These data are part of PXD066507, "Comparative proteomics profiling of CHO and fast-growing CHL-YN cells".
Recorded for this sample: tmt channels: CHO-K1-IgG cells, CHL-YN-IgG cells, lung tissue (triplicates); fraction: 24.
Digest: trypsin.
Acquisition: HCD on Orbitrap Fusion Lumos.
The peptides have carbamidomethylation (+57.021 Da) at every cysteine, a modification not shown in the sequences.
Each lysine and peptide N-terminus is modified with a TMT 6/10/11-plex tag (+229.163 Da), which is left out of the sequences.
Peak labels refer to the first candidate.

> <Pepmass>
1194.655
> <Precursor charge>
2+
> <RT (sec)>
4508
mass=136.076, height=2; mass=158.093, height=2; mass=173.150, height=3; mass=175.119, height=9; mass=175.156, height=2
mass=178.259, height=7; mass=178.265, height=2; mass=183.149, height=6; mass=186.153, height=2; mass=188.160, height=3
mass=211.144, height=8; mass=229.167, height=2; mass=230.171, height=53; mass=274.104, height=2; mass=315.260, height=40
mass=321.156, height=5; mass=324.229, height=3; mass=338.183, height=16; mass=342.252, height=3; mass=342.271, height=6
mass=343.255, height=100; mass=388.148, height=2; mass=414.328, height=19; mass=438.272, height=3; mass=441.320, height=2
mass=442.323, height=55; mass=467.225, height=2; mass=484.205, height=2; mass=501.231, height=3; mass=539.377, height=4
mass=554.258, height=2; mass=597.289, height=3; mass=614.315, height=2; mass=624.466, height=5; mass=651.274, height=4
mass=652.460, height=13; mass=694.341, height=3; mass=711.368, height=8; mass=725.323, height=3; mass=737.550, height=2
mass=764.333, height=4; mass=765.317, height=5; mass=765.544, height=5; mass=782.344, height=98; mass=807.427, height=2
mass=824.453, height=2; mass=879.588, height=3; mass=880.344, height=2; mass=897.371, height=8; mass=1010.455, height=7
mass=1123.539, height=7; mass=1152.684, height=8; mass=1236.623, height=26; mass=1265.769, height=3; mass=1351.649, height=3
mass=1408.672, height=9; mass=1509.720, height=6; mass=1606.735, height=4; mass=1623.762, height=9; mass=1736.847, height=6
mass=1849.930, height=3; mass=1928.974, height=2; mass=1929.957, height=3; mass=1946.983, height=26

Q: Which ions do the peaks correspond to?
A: 175.119 = y1, 338.183 = y2, 467.225 = y3, 554.258 = y4, 725.323 = y6, 782.344 = y7, 897.371 = y8, 1010.455 = y9, 1123.539 = y10, 1236.623 = y11, 1351.649 = y12, 1408.672 = y13, 1509.720 = y14, 1623.762 = y15, 1736.847 = y16, 1849.930 = y17, 1946.983 = y18, 343.255 = b1, 442.323 = b2, 539.377 = b3, 652.460 = b4, 765.544 = b5, 879.588 = b6, 1152.684 = b9, 1265.769 = b10, 158.093 = y1-NH3, 321.156 = y2-NH3, 651.274 = y5-NH3, 764.333 = y7-H2O, 765.317 = y7-NH3, 880.344 = y8-NH3, 1606.735 = y15-NH3, 1928.974 = y18-H2O, 1929.957 = y18-NH3, 315.260 = a1, 414.328 = a2, 624.466 = a4, 737.550 = a5, 183.149 = internal-PL-CO, 211.144 = internal-PL, 274.104 = internal-TGD, 324.229 = internal-PLL, 388.148 = internal-NTGD, 438.272 = internal-PLLN, 136.076 = Y immonium, 230.171 = tag ion

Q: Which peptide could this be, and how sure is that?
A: LVPLLNTGDIIIDGGNSEYR, high, 99%

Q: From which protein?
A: 6-phosphogluconate dehydrogenase, decarboxylating (Pgd, A0A8C2LHM0), residues 88 to 107 (shared; other genes: 1).